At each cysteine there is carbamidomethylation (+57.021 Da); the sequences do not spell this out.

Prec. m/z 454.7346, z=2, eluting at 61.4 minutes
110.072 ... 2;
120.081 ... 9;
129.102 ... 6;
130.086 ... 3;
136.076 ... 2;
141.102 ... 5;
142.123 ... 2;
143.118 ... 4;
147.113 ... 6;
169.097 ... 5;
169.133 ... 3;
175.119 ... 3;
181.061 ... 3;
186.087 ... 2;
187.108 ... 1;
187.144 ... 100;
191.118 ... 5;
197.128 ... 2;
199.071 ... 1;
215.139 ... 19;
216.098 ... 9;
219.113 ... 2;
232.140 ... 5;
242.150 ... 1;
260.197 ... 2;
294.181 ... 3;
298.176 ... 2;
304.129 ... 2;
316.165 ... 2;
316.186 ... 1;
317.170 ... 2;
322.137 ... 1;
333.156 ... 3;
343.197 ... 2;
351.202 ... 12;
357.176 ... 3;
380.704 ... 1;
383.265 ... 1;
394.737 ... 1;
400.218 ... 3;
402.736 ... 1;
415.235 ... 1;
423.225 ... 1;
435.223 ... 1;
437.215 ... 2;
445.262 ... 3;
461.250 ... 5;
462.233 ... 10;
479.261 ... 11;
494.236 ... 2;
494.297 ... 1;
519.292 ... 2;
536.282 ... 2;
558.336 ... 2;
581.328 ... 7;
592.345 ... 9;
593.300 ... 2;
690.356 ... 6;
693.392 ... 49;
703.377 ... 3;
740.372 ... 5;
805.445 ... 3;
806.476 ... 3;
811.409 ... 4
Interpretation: AFGPVFDR
Assignment confidence: 0.85
Runners-up: PAFVFDGR 0.10
Calculated mass: 907.4552 Da | Mass error: -0.6 ppm | Intensity explained: 8% | Bond coverage: 5 of 7 | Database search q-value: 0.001 | Protein match: Zuotin and related molecular chaperones (DnaJ superfamily), contains DNA-binding domains (A0A0F7SL72) | Position in protein: 198-205 | Species: Phaffia rhodozyma | Neutral mass: 907.455 Da
Ions assigned (top candidate):
* 120.081 = imm F
* 175.119 = y(1)
* 191.118 = a(2)
* 219.113 = b(2)
* 317.170 = y(5)++
* 437.215 = y(3)
* 536.282 = y(4)
* 690.356 = y(6)
Probably mixed in: TLTIQGFK [z=2] - y(1) 147.113, b(2) 215.139, y(2) 294.181, b(3) 316.186, y(3) 351.202, y(4) 479.261, y(5) 592.345, y(6) 693.392, y(7) 806.476

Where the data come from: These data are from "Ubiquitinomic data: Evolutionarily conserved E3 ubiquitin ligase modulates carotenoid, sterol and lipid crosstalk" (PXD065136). organism=Phaffia rhodozyma. Sample conditions: strain: CBS 6938; genotype: wild type; material: cells; time: 12 h culture; extract: K-ε-GG ubiquitin remnant peptide enrichment. Peptides were produced with trypsin as the protease. Tandem mass spectra were obtained on Q Exactive HF-X by means of HCD fragmentation.